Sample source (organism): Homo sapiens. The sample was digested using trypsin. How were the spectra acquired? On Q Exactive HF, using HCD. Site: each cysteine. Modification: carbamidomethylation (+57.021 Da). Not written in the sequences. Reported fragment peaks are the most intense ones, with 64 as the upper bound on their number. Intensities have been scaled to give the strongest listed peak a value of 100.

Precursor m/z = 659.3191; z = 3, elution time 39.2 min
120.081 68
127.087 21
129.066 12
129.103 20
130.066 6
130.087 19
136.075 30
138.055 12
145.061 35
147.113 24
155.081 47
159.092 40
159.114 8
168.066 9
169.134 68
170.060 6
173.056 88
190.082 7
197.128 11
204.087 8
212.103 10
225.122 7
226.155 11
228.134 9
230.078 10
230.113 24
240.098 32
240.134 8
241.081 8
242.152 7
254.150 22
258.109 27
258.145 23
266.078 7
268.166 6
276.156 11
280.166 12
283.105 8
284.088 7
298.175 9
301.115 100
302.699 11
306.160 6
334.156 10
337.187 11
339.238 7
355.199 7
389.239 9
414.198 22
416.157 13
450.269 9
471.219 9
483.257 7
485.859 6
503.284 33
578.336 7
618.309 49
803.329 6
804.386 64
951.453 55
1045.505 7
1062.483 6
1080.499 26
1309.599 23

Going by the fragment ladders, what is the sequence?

From precursor m/z 659.3191 and charge 3+, the neutral mass comes to 1974.935 Da.

The y series is read from the C-terminus and starts from water plus a proton (19.018):
y1 147.113: +128.095 = K
y2 276.156: +129.043 = E
y3 389.239: +113.083 = L/I
y4 503.284: +114.045 = N
y5 618.309: +115.025 = D
y6 804.386: +186.077 = W
y7 951.453: +147.067 = F
y8 1080.499: +129.046 = E
y10 1309.599: +229.100 = perhaps Q + T (order unknown)
The gap from the last y ion to the whole peptide (MH+) is 666.34, which corresponds to residues left unassigned

b ladder (N-terminus first), start = proton (1.007):
b? 173.056: +172.049 = perhaps D + G (order unknown)
b? 301.115: +128.059 = Q
b? 414.198: +113.083 = L/I
b? 471.219: +57.021 = G

The complement of y 1309.599 lies 196.13 from b 471.219: perhaps P + V (order unknown)

Partial sequence: (172.049 Da)QLG(196.13 Da)(229.100 Da)EFWDNLEK. Read L as L or I.

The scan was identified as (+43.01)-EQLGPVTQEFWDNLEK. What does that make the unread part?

The gap of 172.049 is (+43.01)-E, calculated 172.048.
The gap of 196.13 is PV, calculated 196.121.
The gap of 229.100 is TQ, calculated 229.106.
Whole peptide: calculated 1974.932 Da, measured 1974.935.

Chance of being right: 90%
Peak labels: b2 (301.115), b1 (173.056), int(PV-CO) (169.134), F immonium (120.081), y6 (804.386), y7 (951.453), y5 (618.309), int(GP) (155.081), W immonium (159.092), a1 (145.061), y4 (503.284), int(QE-H2O) (240.098), int(QE) (258.109), y8 (1080.499), int(TQ) (230.113), y1 (147.113), y10 (1309.599), y2-H2O (258.145), b3 (414.198), int(GPV) (254.150), int(GP-CO) (127.087), y1-H2O (129.103), y1-NH3 (130.087), int(WDN) (416.157), int(PVT-H2O) (280.166), int(PV) (197.128), y2 (276.156), int(DN) (230.078), int(FW) (334.156), int(TQ-H2O) (212.103), y3 (389.239), int(NL) (228.134), b4 (471.219), int(PVT) (298.175), b2-H2O (283.105), b2-NH3 (284.088), int(GPVT) (355.199), int(QL) (242.152), y2-NH3(2+) (130.066), int(FW-CO) (306.160), y8-H2O (1062.483), int(LGP) (268.166)